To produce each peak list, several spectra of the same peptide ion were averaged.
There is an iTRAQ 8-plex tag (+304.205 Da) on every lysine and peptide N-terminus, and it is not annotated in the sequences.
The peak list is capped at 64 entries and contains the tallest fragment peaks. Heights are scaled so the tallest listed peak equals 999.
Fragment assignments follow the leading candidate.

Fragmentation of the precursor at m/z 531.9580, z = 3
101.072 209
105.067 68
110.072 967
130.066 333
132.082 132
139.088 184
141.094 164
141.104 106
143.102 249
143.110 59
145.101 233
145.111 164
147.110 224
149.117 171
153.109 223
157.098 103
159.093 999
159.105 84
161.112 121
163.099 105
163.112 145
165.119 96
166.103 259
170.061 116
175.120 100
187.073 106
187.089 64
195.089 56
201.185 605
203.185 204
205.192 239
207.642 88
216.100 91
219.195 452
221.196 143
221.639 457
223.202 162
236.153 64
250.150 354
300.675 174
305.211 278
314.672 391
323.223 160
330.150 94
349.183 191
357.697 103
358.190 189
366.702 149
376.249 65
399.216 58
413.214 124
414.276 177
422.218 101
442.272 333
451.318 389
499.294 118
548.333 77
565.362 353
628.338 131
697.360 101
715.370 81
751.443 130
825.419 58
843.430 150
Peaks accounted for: 101.072 is Q immonium, 110.072 is H immonium, 159.093 is W immonium, 187.073 is internal GE, 216.100 is internal SQ, 221.639 is b1++, 250.150 is b2++, 305.211 is intact tag, 314.672 is b3++, 349.183 is b4-H2O++, 358.190 is b4++, 413.214 is b5-H2O++, 414.276 is a1, 422.218 is b5++, 442.272 is b1, 451.318 is y1, 499.294 is b2, 548.333 is y2-NH3, 565.362 is y2, 628.338 is b3, 697.360 is b4-H2O, 715.370 is b4, 751.443 is y3, 825.419 is b5-H2O, 843.430 is b5
Peptide: HGESQWNK (confidence 99%)
Elemental formula: C56[13C]14H108N20[15N]2O20
Calculated mass: 1592.8521 Da
Backbone bonds with an ion: 7 of 7
Species: Escherichia coli

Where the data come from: Species: Escherichia coli. The peptide ions were fragmented by HCD.